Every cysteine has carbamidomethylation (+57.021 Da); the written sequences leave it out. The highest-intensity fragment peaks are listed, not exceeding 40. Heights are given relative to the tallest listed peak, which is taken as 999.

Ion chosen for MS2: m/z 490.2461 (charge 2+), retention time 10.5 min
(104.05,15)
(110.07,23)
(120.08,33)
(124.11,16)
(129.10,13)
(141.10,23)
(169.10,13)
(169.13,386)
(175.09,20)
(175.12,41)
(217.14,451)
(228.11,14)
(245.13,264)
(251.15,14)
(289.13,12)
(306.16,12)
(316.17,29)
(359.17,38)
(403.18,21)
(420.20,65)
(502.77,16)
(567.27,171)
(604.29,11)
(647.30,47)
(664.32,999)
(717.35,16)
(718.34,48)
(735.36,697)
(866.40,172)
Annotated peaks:
m/z 175.12: y1
m/z 306.16: y2
m/z 420.20: y3
m/z 567.27: y4
m/z 664.32: y5
m/z 735.36: y6
m/z 866.40: y7
m/z 245.13: b2
m/z 316.17: b3
m/z 289.13: y2-NH3
m/z 403.18: y3-NH3
m/z 647.30: y5-NH3
m/z 718.34: y6-NH3
m/z 217.14: a2
m/z 141.10: internal AP-CO
m/z 169.10: internal AP
m/z 359.17: internal PFN
m/z 104.05: M immonium
m/z 120.08: F immonium
Putative IDs:
1) LMAPFNMR (confidence 99%)
Formula: C43H70N12O10S2
Monoisotopic mass: 978.4779 Da
Mass error: -0.3 ppm
Matched intensity: 86%
Bond coverage: 7 of 7
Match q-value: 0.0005
Residues whose order the peaks leave open: none

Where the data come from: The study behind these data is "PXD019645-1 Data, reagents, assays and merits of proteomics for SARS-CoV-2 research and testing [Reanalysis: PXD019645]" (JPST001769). The protease here was trypsin. Spectra were acquired on Orbitrap Fusion Lumos.